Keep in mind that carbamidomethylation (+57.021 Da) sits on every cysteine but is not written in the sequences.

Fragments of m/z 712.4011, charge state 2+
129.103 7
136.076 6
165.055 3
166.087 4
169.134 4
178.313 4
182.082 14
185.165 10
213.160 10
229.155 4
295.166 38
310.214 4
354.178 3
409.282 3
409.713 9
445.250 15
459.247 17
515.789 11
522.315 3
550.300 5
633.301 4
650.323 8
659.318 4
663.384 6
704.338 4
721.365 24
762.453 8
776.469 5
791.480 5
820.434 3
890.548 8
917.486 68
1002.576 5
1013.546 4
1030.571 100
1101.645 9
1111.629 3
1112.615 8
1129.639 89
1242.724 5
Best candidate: (-17.03)-QQKPGQAPVLVIY 0.99
Modifications: cyclisation to pyroglutamate on the N-terminus | Calculated mass: 1422.7871 Da | Error: +0.4 ppm | Bonds covered: 7 of 12 | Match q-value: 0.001 | Stretches of unproven order: Q1-Q6
Annotated peaks: 182.082 (y1), 295.166 (y2), 650.323 (b6), 721.365 (b7), 409.713 (b8²⁺), 917.486 (b9), 459.247 (b9²⁺), 1030.571 (b10), 515.789 (b10²⁺), 1129.639 (b11), 1242.724 (b12), 633.301 (b6-NH3), 704.338 (b7-NH3), 1013.546 (b10-NH3), 1111.629 (b11-H2O), 1112.615 (b11-NH3), 1002.576 (a10), 1101.645 (a11), 185.165 (internal-VL-CO), 213.160 (internal-VL), 310.214 (internal-PVL), 354.178 (internal-PGQA), 409.282 (internal-PVLV), 550.300 (internal-PGQAPV), 136.076 (immonium Y)

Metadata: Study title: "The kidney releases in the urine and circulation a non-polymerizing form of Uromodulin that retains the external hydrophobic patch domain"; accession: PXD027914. The sample was obtained from Homo sapiens. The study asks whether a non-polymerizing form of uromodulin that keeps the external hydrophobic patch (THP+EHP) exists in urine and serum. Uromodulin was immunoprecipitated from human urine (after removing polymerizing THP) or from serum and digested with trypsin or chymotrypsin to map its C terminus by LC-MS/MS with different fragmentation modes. Sample conditions: method: Orbitrap Fusion Lumos, chymotrypsin digest, EThcD. Digestion protease: chymotrypsin. Spectra were acquired by HCD fragmentation.